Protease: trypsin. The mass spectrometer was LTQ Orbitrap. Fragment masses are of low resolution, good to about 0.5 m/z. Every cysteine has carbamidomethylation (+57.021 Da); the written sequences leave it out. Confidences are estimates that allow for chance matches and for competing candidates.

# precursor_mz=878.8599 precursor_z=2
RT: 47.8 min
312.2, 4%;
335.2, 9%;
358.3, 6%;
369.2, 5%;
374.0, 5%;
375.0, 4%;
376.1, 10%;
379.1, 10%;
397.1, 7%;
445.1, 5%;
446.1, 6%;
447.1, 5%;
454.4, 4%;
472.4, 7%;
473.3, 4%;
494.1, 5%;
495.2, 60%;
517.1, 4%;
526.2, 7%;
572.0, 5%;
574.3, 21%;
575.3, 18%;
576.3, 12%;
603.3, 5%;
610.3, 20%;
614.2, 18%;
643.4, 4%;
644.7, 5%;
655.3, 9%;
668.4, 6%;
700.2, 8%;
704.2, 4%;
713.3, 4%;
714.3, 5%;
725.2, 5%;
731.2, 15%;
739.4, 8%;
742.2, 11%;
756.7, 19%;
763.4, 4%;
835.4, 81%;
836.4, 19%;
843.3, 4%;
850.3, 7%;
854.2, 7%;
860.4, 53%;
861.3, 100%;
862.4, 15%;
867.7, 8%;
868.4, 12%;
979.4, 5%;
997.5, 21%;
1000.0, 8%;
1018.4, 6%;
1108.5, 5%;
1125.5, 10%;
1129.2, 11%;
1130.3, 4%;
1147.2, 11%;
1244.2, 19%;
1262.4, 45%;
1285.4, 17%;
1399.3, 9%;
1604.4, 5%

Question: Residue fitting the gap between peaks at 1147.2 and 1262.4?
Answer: The distance between the peaks is 115.2, which fits the residue mass of aspartate (D), 115.0.

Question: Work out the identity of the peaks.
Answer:
a7+ 861.3
y4+ 495.2
b10+ 1262.4
y8+ 997.5
y5+ 610.3
y12++ 756.7
b10-H2O+ 1244.2
b5-H2O+ 614.2
y10+ 1285.4
y7+ 868.4
b9-H2O+ 1129.2
b6-H2O+ 742.2
b9+ 1147.2
y9+ 1125.5
y11+ 1399.3
y6+ 739.4
y11++ 700.2
y7-H2O+ 850.3
b4+ 472.4
b3+ 358.3
b8+ 1018.4
y9-NH3+ 1108.5
b13+ 1604.4
y8-H2O+ 979.4
y10++ 643.4

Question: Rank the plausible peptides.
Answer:
* EDLNCQEEEDPMNK(+6) (confidence 0.99)

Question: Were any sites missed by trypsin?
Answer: Missed sites: 0.

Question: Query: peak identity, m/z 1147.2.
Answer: Ion: b9+. m/z: 1147.2. Corresponds to the first 9 residues (EDLNCQEEE), charge 1+.

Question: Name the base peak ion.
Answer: m/z 861.3, ion a7+, the first 7 residues (EDLNCQE), charge 1+, minus CO.

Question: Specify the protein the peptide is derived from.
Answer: Eukaryotic translation initiation factor 3 subunit G (Eif3g, Q9Z1D1), residues 135 to 148.